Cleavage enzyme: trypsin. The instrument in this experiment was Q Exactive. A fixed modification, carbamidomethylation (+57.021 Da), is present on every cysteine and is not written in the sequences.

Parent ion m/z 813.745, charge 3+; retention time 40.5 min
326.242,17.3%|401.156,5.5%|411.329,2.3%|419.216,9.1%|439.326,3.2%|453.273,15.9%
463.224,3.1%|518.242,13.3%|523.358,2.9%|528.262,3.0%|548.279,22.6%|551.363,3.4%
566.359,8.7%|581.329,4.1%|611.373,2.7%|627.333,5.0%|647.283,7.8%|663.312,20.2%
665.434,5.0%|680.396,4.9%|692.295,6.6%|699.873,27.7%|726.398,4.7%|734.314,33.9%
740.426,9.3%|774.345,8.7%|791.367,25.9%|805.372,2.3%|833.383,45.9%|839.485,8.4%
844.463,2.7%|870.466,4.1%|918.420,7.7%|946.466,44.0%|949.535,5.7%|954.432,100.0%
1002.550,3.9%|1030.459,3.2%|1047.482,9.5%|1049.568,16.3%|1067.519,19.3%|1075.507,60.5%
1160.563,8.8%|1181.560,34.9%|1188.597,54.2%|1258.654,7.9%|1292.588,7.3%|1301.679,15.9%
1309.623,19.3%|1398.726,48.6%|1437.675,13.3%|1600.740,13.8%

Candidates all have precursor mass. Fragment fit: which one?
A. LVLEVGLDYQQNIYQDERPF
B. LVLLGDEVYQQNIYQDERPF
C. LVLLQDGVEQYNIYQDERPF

B fits best.

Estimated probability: 99%
Fragment matches:
- b3, 326.242
- a4, 411.329
- b4, 439.326
- y4, 548.279
- b6, 611.373
- y5, 663.312
- b7, 740.426
- y6-NH3, 774.345
- y6, 791.367
- b8, 839.485
- y7, 954.432
- b9, 1002.550
- y8, 1067.519
- y9, 1181.560
- b11, 1258.654
- y10-NH3, 1292.588
- y10, 1309.623
- y11, 1437.675
- y12, 1600.740